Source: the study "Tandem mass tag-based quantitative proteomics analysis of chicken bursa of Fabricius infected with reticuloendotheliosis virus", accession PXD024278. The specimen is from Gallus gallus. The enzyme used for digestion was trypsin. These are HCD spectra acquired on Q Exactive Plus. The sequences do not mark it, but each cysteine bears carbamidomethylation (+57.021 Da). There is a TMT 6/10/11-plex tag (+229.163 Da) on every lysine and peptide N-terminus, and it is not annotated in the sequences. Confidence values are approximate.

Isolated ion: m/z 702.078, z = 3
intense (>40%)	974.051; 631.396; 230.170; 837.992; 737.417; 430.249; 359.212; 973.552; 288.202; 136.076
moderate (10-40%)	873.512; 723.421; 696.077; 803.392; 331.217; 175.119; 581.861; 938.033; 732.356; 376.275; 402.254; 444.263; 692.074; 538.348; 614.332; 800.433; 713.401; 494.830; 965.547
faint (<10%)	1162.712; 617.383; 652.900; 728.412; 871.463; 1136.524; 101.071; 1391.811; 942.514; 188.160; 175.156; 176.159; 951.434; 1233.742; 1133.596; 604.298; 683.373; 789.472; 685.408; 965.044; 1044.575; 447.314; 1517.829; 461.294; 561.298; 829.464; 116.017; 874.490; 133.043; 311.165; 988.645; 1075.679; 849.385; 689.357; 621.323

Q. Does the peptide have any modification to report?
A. No modifications to list.

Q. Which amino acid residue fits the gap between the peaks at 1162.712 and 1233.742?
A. That is a gap of 71.030, so it matches alanine (A) (residue mass 71.037).

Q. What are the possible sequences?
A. EAPSVSAASSKPSAK
How sure: 99%
Other contenders: none close

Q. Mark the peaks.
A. 631.396 y4 | 230.170 intact tag | 837.992 y13^2 | 737.417 b11^2 | 430.249 b2 | 359.212 b1 | 873.512 y14^2 | 696.077 prec-18^3 | 331.217 a1 | 581.861 y7^2 | 376.275 y1 | 402.254 a2 | 538.348 y6^2 | 614.332 b4 | 800.433 b6 | 713.401 b5 | 494.830 y5^2 | 1162.712 y7 | 617.383 y8^2 | 652.900 y9^2 | 728.412 b11-18^2 | 871.463 b7 | 1391.811 y10 | 942.514 b8 | 1233.742 y8 | 789.472 y12^2 | 685.408 a5 | 447.314 y2 | 829.464 b13^2 | 988.645 y5 | 1075.679 y6
Likely also present: VDCQAYGQTCQSADIR (3+, m/z 700.99): 175.119 y1 | 288.202 y2 | 444.263 b2 | 561.298 y5 | 604.298 b3 | 689.357 y6 | 732.356 b4 | 803.392 b5 | 849.385 y7